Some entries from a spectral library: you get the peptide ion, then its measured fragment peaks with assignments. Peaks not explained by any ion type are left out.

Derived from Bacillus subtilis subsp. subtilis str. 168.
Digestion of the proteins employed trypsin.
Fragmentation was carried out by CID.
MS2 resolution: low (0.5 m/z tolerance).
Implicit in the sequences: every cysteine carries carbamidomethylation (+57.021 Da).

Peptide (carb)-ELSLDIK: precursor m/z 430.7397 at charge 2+
145.08 : 6 a1
147.19 : 6 y1
173.00 : 33 b1
260.26 : 6 y2
286.05 : 17 b2
375.27 : 11 y3
421.86 : 60 precursor-H2O 2+
488.30 : 20 y4
575.37 : 63 y5
688.46 : 100 y6
Conf.: 0.85

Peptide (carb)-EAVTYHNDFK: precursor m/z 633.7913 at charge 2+
244.03 : 18 b2
294.16 : 37 y2
343.16 : 6 b3
426.22 : 9 b4-H2O
444.33 : 9 b4
462.71 : 9 y7 2+
512.37 : 17 y8 2+
523.27 : 12 y4
547.59 : 100 y9 2+
624.67 : 44 precursor-H2O 2+
660.33 : 19 y5
744.41 : 7 b6
823.45 : 29 y6
924.47 : 64 y7
925.52 : 13 y7 isotope
956.46 : 23 b8-NH3
973.42 : 65 b8
974.55 : 10 b8 isotope
1023.62 : 8 y8
1120.52 : 8 b9
Conf.: 0.85

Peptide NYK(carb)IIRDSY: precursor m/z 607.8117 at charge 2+
250.11 : 25 a2
278.10 : 15 b2
384.22 : 9 y3
432.36 : 14 b3-NH3
449.29 : 64 b3
469.39 : 10 y7 2+
517.36 : 78 b8 2+
540.30 : 87 y4
545.28 : 12 b4-NH3
550.86 : 22 y8 2+
562.37 : 47 b4
598.92 : 100 precursor-H2O 2+
653.40 : 83 y5
658.49 : 15 b5-NH3
675.42 : 37 b5
766.47 : 88 y6
814.57 : 8 b6-NH3
831.60 : 41 b6
920.54 : 20 y7-NH3
937.61 : 68 y7
946.56 : 16 b7
1033.64 : 34 b8
Conf.: 0.90